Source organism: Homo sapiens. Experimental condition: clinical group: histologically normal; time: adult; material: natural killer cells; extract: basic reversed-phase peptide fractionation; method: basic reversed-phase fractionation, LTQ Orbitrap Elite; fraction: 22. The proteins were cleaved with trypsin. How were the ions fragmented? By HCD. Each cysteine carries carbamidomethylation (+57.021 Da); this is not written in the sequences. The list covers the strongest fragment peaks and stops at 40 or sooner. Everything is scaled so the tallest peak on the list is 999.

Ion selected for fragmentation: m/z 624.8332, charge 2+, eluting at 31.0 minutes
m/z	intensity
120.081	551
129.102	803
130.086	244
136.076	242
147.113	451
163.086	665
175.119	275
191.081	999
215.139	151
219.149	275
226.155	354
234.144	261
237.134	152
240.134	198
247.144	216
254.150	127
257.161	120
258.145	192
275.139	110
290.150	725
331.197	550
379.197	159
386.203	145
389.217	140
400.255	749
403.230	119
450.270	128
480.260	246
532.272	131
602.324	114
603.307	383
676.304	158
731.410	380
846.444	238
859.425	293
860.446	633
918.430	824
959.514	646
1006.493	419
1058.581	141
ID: [+43.0058]-FVVEKAEQQK
Probability correct: 99%
Mods: carbamylation on the N-terminus | Mass error: +0.7 ppm | Intensity explained: 56% | Bonds covered: 8 of 9 | Protein's organism: Homo sapiens | Order not shown by the fragments: none
Fragment ions:
  120.081 imm. F
  129.102 y1-H2O
  130.086 y1-NH3
  147.113 y1
  163.086 a1
  191.081 b1
  257.161 y2-H2O
  258.145 y2-NH3
  290.150 b2
  386.203 y3-NH3
  389.217 b3
  403.230 y3
  480.260 y8++
  532.272 y4
  603.307 y5
  731.410 y6
  860.446 y7
  959.514 y8
  1058.581 y9